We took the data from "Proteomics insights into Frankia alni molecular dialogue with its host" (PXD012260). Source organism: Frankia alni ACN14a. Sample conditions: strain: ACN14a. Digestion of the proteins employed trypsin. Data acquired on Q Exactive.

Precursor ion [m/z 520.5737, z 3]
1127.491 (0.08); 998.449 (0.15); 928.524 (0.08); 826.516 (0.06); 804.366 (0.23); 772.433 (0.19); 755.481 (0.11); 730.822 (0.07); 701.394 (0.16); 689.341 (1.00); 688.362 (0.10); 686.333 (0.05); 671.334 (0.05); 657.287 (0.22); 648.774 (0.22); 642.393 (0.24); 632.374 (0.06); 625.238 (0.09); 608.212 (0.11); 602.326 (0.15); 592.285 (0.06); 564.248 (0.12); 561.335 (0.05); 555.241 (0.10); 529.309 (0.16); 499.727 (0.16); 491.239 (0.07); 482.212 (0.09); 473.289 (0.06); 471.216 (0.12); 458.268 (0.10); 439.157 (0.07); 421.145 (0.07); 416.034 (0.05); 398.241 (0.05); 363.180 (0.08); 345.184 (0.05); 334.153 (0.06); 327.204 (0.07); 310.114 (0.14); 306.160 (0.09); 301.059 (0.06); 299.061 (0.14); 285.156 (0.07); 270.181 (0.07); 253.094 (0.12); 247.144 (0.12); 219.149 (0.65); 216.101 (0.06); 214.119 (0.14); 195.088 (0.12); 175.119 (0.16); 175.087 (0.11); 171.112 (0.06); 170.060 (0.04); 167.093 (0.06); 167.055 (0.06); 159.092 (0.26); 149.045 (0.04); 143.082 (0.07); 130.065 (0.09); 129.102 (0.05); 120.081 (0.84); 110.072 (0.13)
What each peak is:
ion	m/z
imm(H)	110.072
imm(F)	120.081
imm(W)	159.092
int GH-CO	167.093
y1+	175.119
int GH	195.088
a2+	219.149
b2+	247.144
int HD	253.094
y2+	306.160
int GHD	310.114
int FW	334.153
y3+	363.180
int EGHD	439.157
y8++	471.216
y4+	491.239
y9++	499.727
y10-H2O++	555.241
y10++	564.248
y5+	592.285
y11-NH3++	648.774
y11++	657.287
y6-H2O+	671.334
y6+	689.341
y12++	730.822
y7+	804.366
y9+	998.449
y10+	1127.491
Sequence: VFWEGHDPTQGMR (firm)
Elemental formula: C69H98N20O20S | Mass error: +0.4 ppm | Intensity explained: 63% | Backbone bonds with an ion: 12 of 12 | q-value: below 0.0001 | Protein: Peptide methionine sulfoxide reductase MsrA (msrA, Q0RCK0) | Neutral mass: 1558.699 Da | Order not shown by the fragments: none